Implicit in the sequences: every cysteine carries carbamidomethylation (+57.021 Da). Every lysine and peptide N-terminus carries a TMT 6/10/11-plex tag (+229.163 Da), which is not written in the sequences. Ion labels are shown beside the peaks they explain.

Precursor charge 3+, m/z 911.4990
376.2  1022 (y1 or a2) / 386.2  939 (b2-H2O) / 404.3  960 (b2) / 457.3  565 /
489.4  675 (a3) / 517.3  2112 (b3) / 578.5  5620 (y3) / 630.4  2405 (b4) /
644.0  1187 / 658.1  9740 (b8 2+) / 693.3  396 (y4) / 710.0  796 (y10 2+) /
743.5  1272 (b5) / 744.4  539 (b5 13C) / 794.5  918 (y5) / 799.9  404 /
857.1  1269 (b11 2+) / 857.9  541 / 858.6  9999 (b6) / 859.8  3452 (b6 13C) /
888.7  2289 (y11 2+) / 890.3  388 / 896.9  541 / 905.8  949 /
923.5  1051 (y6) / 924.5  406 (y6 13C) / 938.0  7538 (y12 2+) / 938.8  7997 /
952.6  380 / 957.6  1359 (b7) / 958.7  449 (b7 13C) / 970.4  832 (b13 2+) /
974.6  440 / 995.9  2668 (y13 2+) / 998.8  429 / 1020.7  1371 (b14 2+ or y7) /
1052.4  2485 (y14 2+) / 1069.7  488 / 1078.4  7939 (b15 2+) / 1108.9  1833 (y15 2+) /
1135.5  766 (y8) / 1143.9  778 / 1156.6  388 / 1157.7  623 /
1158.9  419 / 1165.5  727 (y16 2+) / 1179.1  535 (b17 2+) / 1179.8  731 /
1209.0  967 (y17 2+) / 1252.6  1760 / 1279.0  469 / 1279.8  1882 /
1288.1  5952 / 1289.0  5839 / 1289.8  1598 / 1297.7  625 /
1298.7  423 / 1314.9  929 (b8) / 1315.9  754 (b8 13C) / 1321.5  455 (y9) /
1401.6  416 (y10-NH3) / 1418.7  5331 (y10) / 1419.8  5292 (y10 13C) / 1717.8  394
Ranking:
#1 SSILLDVKPWDD(-h2o)ETDMAK: 80%
#2 SSILLDVKPWDDE(-h2o)TDMAK: 5%
These differ only in where the modification sits.
Protein's organism: Homo sapiens
Neutral mass: 2731.475 Da

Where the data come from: organism=Homo sapiens. The study evaluates how the choice of heating temperatures affects the sensitivity of the proteome integral solubility alteration (PISA) thermal shift assay. Human cell line lysate was treated with a ligand (here 10 mM NAD) or control, heated at selected temperatures (52 and 54 °C), and the soluble fractions were compared by TMT-based quantitative proteomics. The sample: material: cell line lysate. Proteolysis: trypsin. Acquired on Orbitrap Fusion with CID. The fragment scans are low resolution (about ±0.5 m/z).